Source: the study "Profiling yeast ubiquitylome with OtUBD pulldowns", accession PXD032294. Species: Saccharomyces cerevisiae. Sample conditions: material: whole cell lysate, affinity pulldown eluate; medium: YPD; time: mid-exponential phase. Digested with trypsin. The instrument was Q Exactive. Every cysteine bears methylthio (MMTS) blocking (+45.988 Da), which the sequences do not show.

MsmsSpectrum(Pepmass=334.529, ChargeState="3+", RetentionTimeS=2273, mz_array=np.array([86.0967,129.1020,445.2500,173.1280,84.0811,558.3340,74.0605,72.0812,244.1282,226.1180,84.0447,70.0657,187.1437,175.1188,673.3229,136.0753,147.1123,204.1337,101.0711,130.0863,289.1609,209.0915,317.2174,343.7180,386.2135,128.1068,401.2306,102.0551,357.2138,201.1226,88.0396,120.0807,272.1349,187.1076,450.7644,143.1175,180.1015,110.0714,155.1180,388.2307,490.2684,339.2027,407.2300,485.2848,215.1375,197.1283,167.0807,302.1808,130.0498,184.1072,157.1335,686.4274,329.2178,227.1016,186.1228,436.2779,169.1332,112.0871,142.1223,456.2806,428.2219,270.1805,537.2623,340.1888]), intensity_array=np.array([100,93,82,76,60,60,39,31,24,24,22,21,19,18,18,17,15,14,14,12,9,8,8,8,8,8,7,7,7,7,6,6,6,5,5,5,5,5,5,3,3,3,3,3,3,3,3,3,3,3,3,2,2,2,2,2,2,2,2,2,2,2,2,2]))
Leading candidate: TVDKIGVNR
Assignment confidence: 99%
Calculated mass: 1000.5665 Da
Explained intensity: 59%
Cleavages seen: 8 of 8
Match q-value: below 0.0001
Observed mass: 1000.565 Da
Peak assignments: {"72.0812": "V immonium", "74.0605": "a1", "84.0811": "K-NH3 immonium", "86.0967": "L/I immonium", "88.0396": "D immonium", "112.0871": "R-NH3 immonium", "173.1280": "a2", "175.1188": "y1", "201.1226": "b2", "244.1282": "internal-DK", "270.1805": "internal-IGV", "272.1349": "y2-NH3", "289.1609": "y2", "343.7180": "y6++", "357.2138": "b7++", "388.2307": "y3", "401.2306": "y7++", "428.2219": "y4-NH3", "445.2500": "y4", "450.7644": "y8++", "456.2806": "internal-VDKI", "558.3340": "y5", "686.4274": "y6"}